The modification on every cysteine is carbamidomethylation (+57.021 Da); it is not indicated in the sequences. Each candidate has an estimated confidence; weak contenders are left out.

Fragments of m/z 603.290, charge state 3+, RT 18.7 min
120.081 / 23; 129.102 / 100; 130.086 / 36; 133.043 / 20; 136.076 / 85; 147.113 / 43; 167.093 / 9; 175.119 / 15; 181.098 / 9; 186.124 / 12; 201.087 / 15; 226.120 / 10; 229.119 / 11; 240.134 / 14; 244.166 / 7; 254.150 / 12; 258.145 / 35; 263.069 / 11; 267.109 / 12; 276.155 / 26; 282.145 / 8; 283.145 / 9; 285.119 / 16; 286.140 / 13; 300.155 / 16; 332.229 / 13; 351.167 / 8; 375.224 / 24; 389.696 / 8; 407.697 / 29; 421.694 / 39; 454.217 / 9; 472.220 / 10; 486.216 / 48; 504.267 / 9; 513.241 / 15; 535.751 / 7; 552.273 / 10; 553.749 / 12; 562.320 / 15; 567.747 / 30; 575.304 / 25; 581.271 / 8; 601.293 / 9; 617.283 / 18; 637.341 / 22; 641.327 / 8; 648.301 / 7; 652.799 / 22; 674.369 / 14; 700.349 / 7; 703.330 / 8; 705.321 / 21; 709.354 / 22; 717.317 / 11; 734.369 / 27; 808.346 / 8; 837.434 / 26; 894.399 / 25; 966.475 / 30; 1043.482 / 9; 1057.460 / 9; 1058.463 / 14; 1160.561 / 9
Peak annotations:
ion	m/z
y1 +K	147.113
y2 +E	276.155
y3 +V	375.224
y4 +E	504.267
y5 +A	575.304
y6 +V	674.369
y7 +Y	837.434
y8 +E	966.475
y9^2 +H	552.273
y10 +G	1160.561
y13^2 +SAV	709.354
b2 +M(ox)D	263.069
b6	648.301
b7 +G	705.321
b8^2 +H	421.694
b9^2 +E	486.216
b10^2 +Y	567.747
b11^2 +V	617.283
b12^2 +A	652.799
b13^2 +E	717.317
y1-H2O	129.102
y1-NH3	130.086
y2-H2O	258.145
y13-H2O^2	700.349
b7-CH4SO	641.327
int AE	201.087
int EV	229.119
int HE	267.109
int VAE-H2O	282.145
int VAE	300.155
imm Y	136.076
Shortlist:
  M(ox)DKSAVGHEYVAEVEK, very strong, 99%
Elemental formula: C77H122N20O28S | Share of listed intensity explained: 64% | Bonds covered: 12 of 15 | Protein's organism: Homo sapiens | Measured neutral mass: 1806.848 Da | Order taken from the database: M1-D2, S4-V6

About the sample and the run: The analysed material came from Homo sapiens. Experimental condition: clinical group: histologically normal; time: adult; material: natural killer cells; extract: basic reversed-phase peptide fractionation; method: basic reversed-phase fractionation, LTQ Orbitrap Elite; fraction: 16. Cleavage enzyme: trypsin. MS2 fragmentation method: HCD.